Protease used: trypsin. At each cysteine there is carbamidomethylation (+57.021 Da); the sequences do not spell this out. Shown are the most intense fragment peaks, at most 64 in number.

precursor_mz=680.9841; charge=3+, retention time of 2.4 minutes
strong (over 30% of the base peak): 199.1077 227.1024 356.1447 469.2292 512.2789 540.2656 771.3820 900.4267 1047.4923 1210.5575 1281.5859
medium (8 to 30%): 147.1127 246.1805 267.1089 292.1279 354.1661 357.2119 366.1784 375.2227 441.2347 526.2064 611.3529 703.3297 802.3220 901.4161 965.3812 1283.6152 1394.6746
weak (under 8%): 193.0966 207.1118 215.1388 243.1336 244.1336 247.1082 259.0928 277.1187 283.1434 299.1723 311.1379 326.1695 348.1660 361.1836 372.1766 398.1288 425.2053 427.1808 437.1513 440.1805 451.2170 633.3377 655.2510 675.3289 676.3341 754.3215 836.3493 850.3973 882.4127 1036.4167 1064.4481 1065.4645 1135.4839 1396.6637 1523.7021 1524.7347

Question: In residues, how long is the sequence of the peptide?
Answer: 17 amino acid residues.

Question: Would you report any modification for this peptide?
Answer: No modifications to list.

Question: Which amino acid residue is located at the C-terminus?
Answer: Residue: lysine (K).

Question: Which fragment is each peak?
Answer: 147.11 y1 +K, 246.18 y2 +V, 375.22 y3 +E, 512.28 y4 +H, 611.35 y5 +V, 771.38 y6 +C, 900.43 y7 +E, 1047.49 y8 +F, 1210.56 y9 +Y, 1281.59 y10 +A, 1394.67 y11 +L, 1523.70 y12 +E, 292.13 b3 +AGY, 357.21 y3-H2O, 882.41 y7-H2O, 199.11 internal-PE-CO, 215.14 internal-EL-CO, 227.10 internal-PE, 243.13 internal-EL, 259.09 internal-EE, 267.11 internal-HE, 277.12 internal-FE, 283.14 internal-YF-CO, 311.14 internal-YF, 348.17 internal-VHE-H2O, 354.17 internal-EEL-H2O, 356.14 internal-PEE, 366.18 internal-VHE, 372.18 internal-EEL, 437.15 internal-FEC, 440.18 internal-YFE, 469.23 internal-PEEL, 526.21 internal-ECVH, 540.27 internal-PEELA, 703.33 internal-PEELAY, 244.13 internal-EL isotope, 901.42 y7 isotope

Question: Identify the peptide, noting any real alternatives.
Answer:
1. AGYPEELAYFECVHEVK (99%)